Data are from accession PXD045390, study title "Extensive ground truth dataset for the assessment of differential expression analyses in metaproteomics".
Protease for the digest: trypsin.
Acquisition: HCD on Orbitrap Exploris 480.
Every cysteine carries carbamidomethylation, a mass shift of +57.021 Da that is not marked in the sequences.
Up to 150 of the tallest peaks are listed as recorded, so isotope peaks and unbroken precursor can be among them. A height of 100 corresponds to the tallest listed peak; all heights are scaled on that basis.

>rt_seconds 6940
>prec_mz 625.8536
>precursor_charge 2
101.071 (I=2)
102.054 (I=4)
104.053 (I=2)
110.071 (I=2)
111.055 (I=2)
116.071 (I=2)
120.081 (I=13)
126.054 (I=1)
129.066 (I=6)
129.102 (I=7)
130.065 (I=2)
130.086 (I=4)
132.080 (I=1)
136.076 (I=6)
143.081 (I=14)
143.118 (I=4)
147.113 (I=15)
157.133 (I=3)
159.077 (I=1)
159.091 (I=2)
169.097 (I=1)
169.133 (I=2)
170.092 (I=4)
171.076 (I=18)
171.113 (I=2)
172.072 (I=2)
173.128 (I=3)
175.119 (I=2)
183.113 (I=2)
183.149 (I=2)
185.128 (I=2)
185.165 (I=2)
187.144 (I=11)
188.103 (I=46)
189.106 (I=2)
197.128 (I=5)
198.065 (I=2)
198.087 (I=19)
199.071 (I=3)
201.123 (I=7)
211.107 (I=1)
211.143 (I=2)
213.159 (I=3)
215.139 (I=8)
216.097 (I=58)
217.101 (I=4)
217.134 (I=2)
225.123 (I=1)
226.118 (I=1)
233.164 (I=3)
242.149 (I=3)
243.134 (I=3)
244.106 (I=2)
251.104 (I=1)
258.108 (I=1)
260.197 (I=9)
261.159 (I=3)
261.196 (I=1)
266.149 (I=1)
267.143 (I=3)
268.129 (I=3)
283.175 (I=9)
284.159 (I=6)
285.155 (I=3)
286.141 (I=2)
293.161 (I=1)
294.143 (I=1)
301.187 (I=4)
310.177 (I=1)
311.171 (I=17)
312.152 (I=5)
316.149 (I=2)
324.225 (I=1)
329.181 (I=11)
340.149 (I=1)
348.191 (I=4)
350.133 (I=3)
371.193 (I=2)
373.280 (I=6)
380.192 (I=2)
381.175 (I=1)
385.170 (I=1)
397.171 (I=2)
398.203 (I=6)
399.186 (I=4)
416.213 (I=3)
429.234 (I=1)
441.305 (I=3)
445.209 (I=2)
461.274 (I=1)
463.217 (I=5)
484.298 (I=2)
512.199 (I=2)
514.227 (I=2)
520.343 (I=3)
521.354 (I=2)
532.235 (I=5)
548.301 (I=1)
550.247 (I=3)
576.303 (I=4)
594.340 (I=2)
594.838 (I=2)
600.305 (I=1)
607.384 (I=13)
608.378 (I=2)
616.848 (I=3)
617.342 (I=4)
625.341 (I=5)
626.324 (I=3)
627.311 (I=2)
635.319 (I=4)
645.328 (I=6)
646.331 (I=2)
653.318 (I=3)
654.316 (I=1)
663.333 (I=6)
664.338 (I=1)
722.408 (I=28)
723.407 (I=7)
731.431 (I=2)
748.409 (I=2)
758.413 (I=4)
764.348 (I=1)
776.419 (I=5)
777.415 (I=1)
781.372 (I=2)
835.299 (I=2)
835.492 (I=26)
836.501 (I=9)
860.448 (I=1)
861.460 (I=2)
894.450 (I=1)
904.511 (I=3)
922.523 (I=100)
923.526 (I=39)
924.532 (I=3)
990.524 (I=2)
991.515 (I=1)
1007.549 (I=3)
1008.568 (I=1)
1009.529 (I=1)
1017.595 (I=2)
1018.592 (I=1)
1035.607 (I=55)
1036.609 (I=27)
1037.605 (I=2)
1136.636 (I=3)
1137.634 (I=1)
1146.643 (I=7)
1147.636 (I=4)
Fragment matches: 120.081 imm. F; 129.102 y1-H2O; 130.086 y1-NH3; 147.113 y1; 173.128 int(LS-CO); 183.113 int(LS-H2O); 187.144 int(TL-CO); 188.103 a2; 189.106 a2 iso1; 197.128 int(TL-H2O); 198.087 b2-H2O; 199.071 b2-NH3; 201.123 int(LS); 215.139 int(TL); 216.097 b2; 217.101 b2 iso1; 233.164 int(FL-CO); 260.197 y2; 261.159 int(FL); 301.187 a3; 311.171 b3-H2O; 312.152 b3-NH3; 316.149 int(SLD); 329.181 b3; 348.191 int(SFL); 350.133 int(DSF); 373.280 y3; 398.203 b4-H2O; 399.186 b4-NH3; 416.213 b4; 429.234 int(LSLD); 461.274 int(SFLL); 463.217 int(LDSF); 520.343 y4; 607.384 y5; 616.848 precursor-H2O++; 617.342 precursor-NH3++; 722.408 y6; 723.407 y6 iso1; 835.492 y7; 836.501 y7 iso1; 904.511 y8-H2O; 922.523 y8; 923.526 y8 iso1; 924.532 y8 iso2; 991.515 b9; 1017.595 y9-H2O; 1018.592 y9-H2O iso1; 1035.607 y9; 1036.609 y9 iso1; 1037.605 y9 iso2
Possible sequences:
* NTLSLDSFLLK: confident, 99%
Formula: C57H95N13O18
Theoretical neutral mass: 1249.6918 Da
Precursor error: +0.7 ppm
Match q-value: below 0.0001
Neutral mass: 1249.693 Da
Residues whose order the peaks leave open: N1-T2